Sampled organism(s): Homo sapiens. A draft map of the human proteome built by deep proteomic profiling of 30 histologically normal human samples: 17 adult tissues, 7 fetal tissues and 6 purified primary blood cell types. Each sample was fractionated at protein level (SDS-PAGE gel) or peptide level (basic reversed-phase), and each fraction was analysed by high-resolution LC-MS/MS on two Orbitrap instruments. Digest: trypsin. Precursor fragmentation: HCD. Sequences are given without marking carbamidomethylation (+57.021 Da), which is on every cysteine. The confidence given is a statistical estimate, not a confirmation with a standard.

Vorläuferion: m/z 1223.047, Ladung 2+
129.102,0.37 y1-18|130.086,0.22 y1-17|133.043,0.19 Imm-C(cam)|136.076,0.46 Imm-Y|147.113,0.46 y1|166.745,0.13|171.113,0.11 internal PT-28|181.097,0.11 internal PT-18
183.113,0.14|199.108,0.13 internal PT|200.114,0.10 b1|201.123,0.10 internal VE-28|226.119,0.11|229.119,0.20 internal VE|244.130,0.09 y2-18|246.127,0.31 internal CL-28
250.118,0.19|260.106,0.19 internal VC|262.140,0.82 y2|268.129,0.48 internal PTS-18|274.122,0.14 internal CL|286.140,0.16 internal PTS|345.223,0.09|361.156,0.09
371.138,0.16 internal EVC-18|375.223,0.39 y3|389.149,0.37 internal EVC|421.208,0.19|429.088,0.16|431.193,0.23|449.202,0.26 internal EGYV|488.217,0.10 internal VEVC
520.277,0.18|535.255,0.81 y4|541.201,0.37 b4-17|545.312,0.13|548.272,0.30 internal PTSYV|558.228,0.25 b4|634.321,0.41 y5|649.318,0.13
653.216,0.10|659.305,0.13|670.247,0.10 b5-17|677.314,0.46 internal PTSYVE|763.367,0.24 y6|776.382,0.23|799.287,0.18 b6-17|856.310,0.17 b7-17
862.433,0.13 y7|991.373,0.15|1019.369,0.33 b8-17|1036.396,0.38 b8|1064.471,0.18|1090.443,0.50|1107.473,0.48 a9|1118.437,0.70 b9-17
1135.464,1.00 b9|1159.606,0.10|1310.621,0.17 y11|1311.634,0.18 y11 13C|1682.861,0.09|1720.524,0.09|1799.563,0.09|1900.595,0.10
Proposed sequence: (carb)-RNEDEEGYVPTSYVEVCLDK
Estimated probability: 0.99
Modifications: carbamylation on the N-terminus | Bonds covered: 11 of 19 | Protein: Formin-binding protein 1 (FNBP1, Q96RU3) | Protein's organism: Homo sapiens | Order not shown by the fragments: N2-D4, E5-Y8, P10-Y13